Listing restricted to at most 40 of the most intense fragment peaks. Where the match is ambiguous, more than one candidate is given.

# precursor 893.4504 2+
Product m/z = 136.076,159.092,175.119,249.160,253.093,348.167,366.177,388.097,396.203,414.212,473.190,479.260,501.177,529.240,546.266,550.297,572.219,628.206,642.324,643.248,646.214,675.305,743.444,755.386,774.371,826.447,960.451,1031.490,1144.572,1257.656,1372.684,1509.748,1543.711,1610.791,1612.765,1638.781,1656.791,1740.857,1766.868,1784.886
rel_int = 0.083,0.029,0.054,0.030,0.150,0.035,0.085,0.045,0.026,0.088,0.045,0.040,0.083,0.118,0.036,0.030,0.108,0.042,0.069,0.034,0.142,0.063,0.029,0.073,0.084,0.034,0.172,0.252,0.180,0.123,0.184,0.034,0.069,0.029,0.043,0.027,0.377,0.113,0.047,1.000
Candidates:
1. YLHDLLAWVEENQR - 0.99
Error: +0.9 ppm
Matched peaks:
136.08,immonium Y
159.09,immonium W
175.12,y1
249.16,a2
253.09,int(HD)
366.18,int(LHD)
396.20,b3-H2O
414.21,b3
479.26,int(LHDL)
529.24,b4
546.27,y4
642.32,b5
675.31,y5
774.37,y6
826.45,b7
960.45,y7
1031.49,y8
1144.57,y9
1257.66,y10
1372.68,y11
1509.75,y12

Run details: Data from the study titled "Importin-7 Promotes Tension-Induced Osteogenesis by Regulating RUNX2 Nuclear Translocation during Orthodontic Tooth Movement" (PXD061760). The biological material was derived from Rattus norvegicus. Recorded for this sample: material: bone marrow mesenchymal stem cells (lysate); pull-down: IgG control; extract: immunoprecipitate. Proteolysis was carried out with trypsin. Instrument = Q Exactive. Processing: isotope clusters collapsed and converted to charge 1; other peaks left as measured.